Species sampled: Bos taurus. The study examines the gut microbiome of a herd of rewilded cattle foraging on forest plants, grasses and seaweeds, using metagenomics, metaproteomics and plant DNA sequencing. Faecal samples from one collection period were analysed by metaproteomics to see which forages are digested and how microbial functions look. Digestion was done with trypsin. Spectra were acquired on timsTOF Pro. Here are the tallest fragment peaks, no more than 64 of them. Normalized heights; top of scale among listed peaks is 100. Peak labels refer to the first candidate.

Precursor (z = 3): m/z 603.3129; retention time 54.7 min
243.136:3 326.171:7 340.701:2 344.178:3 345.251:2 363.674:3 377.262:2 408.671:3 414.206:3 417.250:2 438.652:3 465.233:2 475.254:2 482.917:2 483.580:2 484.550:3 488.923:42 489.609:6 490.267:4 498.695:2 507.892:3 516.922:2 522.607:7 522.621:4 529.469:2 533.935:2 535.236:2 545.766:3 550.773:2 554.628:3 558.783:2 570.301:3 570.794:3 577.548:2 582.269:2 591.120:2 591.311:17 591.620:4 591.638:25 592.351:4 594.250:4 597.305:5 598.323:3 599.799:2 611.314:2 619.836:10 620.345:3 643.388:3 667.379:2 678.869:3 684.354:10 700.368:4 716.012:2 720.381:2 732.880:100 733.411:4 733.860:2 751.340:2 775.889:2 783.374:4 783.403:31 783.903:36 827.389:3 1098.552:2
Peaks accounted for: {"592.351": "y5", "570.301": "y9^2+", "619.836": "y10^2+", "684.354": "y11^2+", "732.880": "y12^2+", "488.923": "y12^3+", "783.403": "y13^2+", "522.607": "y13^3+", "243.136": "b2", "344.178": "b3", "611.314": "y10-NH3^2+", "326.171": "b3-H2O", "599.799": "b10-H2O^2+", "597.305": "prec-H2O^3+", "783.903": "y13^2+ iso1"}
Proposed sequence: ELTPEVREN(deam)FINFAK, 80%; something unlisted, 20%